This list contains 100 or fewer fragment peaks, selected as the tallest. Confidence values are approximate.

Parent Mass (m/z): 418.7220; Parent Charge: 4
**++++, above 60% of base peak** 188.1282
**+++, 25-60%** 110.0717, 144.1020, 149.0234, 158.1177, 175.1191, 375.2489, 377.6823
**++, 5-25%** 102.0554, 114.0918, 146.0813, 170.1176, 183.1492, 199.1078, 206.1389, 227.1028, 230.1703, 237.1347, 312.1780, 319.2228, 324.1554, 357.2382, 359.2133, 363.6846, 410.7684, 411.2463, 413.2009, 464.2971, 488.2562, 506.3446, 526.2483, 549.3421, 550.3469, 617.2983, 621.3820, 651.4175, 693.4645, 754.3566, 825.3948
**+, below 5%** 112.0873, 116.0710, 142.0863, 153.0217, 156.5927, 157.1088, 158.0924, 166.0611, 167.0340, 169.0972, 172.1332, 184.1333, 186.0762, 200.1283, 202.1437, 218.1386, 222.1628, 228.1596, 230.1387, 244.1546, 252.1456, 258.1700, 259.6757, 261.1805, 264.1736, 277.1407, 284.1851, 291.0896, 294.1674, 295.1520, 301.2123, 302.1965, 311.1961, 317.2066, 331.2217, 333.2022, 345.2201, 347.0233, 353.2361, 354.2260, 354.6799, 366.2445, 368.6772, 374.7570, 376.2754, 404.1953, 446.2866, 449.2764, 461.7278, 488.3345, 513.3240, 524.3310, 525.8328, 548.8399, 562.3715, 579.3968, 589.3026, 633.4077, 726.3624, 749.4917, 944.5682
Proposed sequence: [TMT6plex]-EEEHAPEPIVHR, 0.99
Modified residues: a TMT 6/10/11-plex tag on the N-terminus | Elemental formula: C70[13C]4H115N20[15N]O23 | Theoretical neutral mass: 1670.8579 Da | Error: +0.6 ppm | Matched intensity: 31% | Stretches of unproven order: none
Explained peaks: 110.0717 = imm. H, 377.6823 = b4^2+, 175.1191 = y1, 617.2983 = b3, 411.2463 = y3, 413.2009 = b5^2+, 230.1703 = whole tag, 312.1780 = y2, 102.0554 = imm. E, 754.3566 = b4, 324.1554 = int PEP, 488.2562 = b2, 526.2483 = b7^2+, 825.3948 = b5, 359.2133 = b1, 621.3820 = y5, 331.2217 = a1, 368.6772 = b4-18^2+, 589.3026 = a3, 524.3310 = y4, 156.5927 = y2^2+, 726.3624 = a4, 158.0924 = y1-17, 404.1953 = b5-18^2+, 461.7278 = b6^2+, 295.1520 = y2-17, 311.1961 = y5^2+, 112.0873 = imm. R-17, 294.1674 = y2-18, 157.1088 = y1-18

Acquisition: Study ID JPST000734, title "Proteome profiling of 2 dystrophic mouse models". The biological source of the sample is Mus musculus. The sample: strain: C57BL/6 background; material: tibialis anterior muscle; health: mixed: healthy and Duchenne muscular dystrophy models; multiplexed genotypes: wild type, mdx, mdx52 (3 mice each); fraction: IEF fraction 72. Proteins were subjected to digestion with trypsin. Recorded with HCD fragmentation (instrument: Q Exactive).